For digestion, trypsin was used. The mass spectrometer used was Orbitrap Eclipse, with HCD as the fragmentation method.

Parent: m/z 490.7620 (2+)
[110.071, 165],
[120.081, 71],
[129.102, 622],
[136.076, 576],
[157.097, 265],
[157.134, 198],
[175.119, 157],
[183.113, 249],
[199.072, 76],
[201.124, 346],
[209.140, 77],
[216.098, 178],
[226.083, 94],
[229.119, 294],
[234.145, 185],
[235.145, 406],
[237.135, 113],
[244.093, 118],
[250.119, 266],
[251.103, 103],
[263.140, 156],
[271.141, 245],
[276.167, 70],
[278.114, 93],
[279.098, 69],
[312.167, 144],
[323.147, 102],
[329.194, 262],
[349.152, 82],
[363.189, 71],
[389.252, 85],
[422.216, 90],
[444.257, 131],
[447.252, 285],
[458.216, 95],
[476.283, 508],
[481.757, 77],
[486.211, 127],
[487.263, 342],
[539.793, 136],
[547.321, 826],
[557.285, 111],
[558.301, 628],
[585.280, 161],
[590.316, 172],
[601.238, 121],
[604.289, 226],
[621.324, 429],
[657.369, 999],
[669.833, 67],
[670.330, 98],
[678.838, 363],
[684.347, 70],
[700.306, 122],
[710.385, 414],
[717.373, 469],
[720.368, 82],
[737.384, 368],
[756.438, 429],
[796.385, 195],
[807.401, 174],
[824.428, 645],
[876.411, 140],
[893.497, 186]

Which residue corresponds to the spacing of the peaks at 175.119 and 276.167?
It works out to 101.048, which fits threonine (T) (residue mass 101.048).

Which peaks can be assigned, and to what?
- y1 +R, 175.12
- y2 +T, 276.17
- y3 +I, 389.25
- y4 +S, 476.28
- y5 +A, 547.32
- y6 +Y, 710.39
- y7 +N, 824.43
- b2 +GV, 157.10
- b3 +N, 271.14
- y7-NH3, 807.40
- a2, 129.10
- p-H2O^2, 481.76
- int(NYA), 349.15
- imm Y, 136.08

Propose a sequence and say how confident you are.
GVNYASITR
Chance of being right: 99%
Likely co-fragmented peptide: LDYGQHVVAGTPGR (3+), giving b2 229.12, y3 329.19, y5 487.26, y6 558.30, y7 657.37, y8 756.44, y9 893.50